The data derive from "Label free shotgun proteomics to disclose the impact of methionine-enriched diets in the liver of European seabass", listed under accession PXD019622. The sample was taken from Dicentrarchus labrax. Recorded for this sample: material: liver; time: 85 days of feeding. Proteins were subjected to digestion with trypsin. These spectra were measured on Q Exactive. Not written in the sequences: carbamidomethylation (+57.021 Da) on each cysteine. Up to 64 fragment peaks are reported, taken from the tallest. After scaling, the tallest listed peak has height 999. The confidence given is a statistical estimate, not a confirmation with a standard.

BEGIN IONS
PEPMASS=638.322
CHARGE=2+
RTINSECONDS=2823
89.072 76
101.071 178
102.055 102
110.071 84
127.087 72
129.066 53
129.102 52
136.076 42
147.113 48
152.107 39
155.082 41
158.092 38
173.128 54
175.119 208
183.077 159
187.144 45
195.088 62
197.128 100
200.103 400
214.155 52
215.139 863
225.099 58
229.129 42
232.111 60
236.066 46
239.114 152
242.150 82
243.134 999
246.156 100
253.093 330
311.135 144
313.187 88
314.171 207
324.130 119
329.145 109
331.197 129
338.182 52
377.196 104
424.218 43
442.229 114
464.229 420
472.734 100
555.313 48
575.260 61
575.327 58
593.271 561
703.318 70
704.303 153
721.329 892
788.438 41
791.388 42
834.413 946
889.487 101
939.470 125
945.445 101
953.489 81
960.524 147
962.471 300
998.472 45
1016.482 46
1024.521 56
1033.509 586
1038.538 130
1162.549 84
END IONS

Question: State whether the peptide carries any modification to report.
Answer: No.

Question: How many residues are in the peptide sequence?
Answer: 11 residues in total.

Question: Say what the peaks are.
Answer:
- 175.12: y1 +R
- 246.16: y2 +A
- 377.20: y3 +M
- 464.23: y4 +S
- 593.27: y5 +E
- 721.33: y6 +Q
- 834.41: y7 +L
- 962.47: y8 +Q
- 1033.51: y9 +A
- 1162.55: y10 +E
- 243.13: b2 +LE
- 314.17: b3 +A
- 442.23: b4 +Q
- 555.31: b5 +L
- 158.09: y1-NH3
- 229.13: y2-NH3
- 575.26: y5-H2O
- 703.32: y6-H2O
- 704.30: y6-NH3
- 945.45: y8-NH3
- 472.73: y8-H2O 2+
- 1016.48: y9-NH3
- 424.22: b4-H2O
- 215.14: a2
- 200.10: AQ internal
- 214.16: QL-CO internal
- 242.15: QL internal
- 311.14: EAQ-H2O internal
- 313.19: AQL internal
- 329.15: EAQ internal
- 101.07: immonium Q
- 102.06: immonium E

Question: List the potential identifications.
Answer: LEAQLQESMAR
Confidence in the match: high, 99%
Runners-up: -

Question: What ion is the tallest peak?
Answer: The annotation at m/z 243.134 is b2, which stands for the first 2 residues (LE), charge 1+.

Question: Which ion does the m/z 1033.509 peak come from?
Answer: The peak at m/z 1033.509 is the ion y9, which here means the last 9 residues (AQLQESMAR), charge 1+.

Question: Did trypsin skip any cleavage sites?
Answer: No.